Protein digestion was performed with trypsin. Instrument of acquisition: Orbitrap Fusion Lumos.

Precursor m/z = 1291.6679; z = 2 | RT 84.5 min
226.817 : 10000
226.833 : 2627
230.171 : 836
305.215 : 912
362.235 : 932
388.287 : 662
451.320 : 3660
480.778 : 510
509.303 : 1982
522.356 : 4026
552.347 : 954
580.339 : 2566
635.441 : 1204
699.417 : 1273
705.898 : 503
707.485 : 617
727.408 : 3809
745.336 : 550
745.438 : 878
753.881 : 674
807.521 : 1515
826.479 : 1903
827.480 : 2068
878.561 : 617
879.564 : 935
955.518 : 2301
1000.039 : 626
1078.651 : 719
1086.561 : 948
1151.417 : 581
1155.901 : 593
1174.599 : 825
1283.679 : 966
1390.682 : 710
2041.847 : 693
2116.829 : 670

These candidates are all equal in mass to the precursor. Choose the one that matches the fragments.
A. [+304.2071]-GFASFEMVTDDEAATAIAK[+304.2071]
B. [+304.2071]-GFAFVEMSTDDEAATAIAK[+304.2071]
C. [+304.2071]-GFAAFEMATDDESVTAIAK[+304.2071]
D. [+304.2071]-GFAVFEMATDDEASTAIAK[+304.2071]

[+304.2071]-GFAFVEMSTDDEAATAIAK[+304.2071] (B).

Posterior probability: 99%
Explained peaks:
m/z 451.32: y1
m/z 522.36: y2
m/z 635.44: y3
m/z 807.52: y5
m/z 878.56: y6
m/z 1078.65: y8
m/z 362.24: b1
m/z 509.30: b2
m/z 580.34: b3
m/z 727.41: b4
m/z 826.48: b5
m/z 955.52: b6
m/z 1086.56: b7
m/z 552.35: a3
m/z 699.42: a4
m/z 305.22: cleaved tag